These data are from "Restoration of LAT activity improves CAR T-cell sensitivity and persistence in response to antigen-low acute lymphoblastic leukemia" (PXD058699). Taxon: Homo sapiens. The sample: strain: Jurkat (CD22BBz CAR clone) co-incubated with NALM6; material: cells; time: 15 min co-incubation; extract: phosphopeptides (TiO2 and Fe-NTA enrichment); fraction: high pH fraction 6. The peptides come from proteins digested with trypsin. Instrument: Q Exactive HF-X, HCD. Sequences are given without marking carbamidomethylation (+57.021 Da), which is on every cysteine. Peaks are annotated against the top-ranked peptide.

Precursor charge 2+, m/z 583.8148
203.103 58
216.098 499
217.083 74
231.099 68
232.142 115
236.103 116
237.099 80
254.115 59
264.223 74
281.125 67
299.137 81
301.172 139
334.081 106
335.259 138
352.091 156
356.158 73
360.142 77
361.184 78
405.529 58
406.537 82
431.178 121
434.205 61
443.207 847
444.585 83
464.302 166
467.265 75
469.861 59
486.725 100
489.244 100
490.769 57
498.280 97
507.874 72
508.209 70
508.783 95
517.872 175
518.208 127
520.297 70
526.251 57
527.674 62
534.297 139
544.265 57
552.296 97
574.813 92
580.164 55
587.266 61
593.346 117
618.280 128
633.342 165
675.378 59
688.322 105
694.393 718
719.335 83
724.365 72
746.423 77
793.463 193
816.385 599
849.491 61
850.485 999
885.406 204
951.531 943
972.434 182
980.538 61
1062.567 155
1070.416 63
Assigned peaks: [(264.223, "y2 +LK(+4.03)"), (335.259, "y3 +A"), (464.302, "y4 +E"), (593.346, "y5 +E"), (694.393, "y6 +T"), (793.463, "y7 +V"), (850.485, "y8 +G"), (951.531, "y9 +T"), (216.098, "b2 +NT"), (467.265, "y9-H2O^2"), (299.137, "b3-H2O"), (356.158, "b4-H2O"), (574.813, "precursor-H2O^2"), (203.103, "internal TT"), (231.099, "internal TE"), (360.142, "internal TEE"), (431.178, "internal TEEA")]
Leading candidate: NTTGVTEEALK(+4.03)
Probability correct: 0.99
Mods: a SILAC label on K11 | Error: +1.9 ppm | Share of listed intensity explained: 44% | Backbone bonds with an ion: 8 of 10 | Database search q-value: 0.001 | From protein: Spectrin alpha chain, non-erythrocytic 1 (SPTAN1, Q13813) | Position in protein: 2316-2326 | Taxon: Homo sapiens | Order taken from the database: N1-T2, L10-K11